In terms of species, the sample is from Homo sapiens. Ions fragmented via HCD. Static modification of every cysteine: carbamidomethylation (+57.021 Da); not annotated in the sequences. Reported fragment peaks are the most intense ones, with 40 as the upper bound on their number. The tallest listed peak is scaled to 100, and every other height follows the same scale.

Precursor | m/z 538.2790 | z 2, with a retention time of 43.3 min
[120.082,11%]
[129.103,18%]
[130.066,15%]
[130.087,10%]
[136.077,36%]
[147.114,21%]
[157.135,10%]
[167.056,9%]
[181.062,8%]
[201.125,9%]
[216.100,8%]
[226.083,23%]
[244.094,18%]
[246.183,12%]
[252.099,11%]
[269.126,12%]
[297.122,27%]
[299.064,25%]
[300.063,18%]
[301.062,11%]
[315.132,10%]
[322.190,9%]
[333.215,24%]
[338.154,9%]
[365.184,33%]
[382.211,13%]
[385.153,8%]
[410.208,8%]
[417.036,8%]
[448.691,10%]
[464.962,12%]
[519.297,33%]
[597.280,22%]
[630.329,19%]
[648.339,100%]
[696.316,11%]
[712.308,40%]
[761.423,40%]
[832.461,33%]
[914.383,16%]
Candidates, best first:
1) ENAIEWSVK (99%)
PTMs: none | Calculated mass: 1074.5346 Da | Precursor mass error: +8.2 ppm | From protein: Protein phosphatase methylesterase 1 (PPME1, Q9Y570)
Annotation: 147.114 = y(1), 246.183 = y(2), 333.215 = y(3), 519.297 = y(4), 648.339 = y(5), 761.423 = y(6), 832.461 = y(7), 244.094 = b(2), 315.132 = b(3), 129.103 = y(1)-H2O, 130.087 = y(1)-NH3, 630.329 = y(5)-H2O, 226.083 = b(2)-H2O, 297.122 = b(3)-H2O, 410.208 = b(4)-H2O, 216.100 = a(2)